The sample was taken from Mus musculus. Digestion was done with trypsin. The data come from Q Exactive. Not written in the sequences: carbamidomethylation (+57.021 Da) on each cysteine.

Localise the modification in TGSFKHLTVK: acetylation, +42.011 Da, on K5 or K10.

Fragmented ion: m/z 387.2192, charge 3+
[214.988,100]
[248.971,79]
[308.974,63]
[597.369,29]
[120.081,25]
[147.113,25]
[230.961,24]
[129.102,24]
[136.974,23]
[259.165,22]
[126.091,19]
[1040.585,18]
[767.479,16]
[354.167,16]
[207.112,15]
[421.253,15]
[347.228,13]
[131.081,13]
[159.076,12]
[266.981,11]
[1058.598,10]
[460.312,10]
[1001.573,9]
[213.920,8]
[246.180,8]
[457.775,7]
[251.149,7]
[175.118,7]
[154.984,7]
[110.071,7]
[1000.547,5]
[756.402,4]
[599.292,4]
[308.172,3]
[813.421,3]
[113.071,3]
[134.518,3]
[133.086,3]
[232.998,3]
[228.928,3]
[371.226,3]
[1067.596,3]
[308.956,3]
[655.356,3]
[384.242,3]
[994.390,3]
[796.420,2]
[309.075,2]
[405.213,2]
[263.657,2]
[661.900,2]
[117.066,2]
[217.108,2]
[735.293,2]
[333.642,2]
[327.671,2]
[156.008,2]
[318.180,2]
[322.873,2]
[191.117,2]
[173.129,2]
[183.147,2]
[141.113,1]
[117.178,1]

The ions y1 at 147.113, y3 at 347.228 and y5 at 597.369 fit K5 and not K10. The modified residue is K5: TGSFK[+42.0106]HLTVK.

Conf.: 0.99
Peak labels: H immonium 110.071 | F immonium 120.081 | K(ac)-NH3 immonium 126.091 | y1-H2O 129.102 | a2 131.081 | y1 147.113 | b2 159.076 | y2 246.180 | y3 347.228 | y6++ 384.242 | int(SFK[+42.0106]) 405.213 | int(K[+42.0106]HL) 421.253 | y7++ 457.775 | y4 460.312 | y5 597.369 | y6 767.479 | b7 813.421 | y8 1001.573 | y9-H2O 1040.585 | y9 1058.598